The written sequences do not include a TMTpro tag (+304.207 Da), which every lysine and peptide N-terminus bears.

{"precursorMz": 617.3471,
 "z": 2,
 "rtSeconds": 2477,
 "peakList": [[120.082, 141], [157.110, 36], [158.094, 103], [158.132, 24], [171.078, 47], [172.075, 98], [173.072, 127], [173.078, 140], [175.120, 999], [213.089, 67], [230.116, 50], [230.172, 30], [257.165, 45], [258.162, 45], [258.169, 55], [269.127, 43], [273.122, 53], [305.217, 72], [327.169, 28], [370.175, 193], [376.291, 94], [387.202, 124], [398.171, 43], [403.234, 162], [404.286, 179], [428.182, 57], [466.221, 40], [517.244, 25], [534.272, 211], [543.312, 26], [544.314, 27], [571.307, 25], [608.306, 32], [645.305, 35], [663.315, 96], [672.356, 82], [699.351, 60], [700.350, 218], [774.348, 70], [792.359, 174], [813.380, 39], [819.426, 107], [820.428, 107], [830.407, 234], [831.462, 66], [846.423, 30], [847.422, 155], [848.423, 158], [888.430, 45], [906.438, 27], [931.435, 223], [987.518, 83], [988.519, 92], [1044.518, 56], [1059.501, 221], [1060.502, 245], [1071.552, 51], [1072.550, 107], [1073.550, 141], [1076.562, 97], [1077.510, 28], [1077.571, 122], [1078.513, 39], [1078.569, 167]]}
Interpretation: VPSAGDVER, probability 0.90
Elemental formula: C46[13C]7H89N13[15N]2O18 | Share of listed intensity explained: 30% | Stretches of unproven order: P2-D6, V7-E8
Fragment annotation: 175.12 y1 | 830.41 y8 | 404.29 b1 | 403.23 y3 | 158.09 y1-NH3 | 376.29 a1 | 305.22 whole tag | 831.46 b6 | 428.18 int. PSAGD | 813.38 y8-NH3 | 157.11 y1-H2O

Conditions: The sample was sourced from Mus musculus. Recorded for this sample: run type: fraction series; material: neocortex; fraction: basic pH fraction 42. Enzyme used for proteolysis: trypsin. MS2 spectra: HCD, acquired on Orbitrap Exploris 480.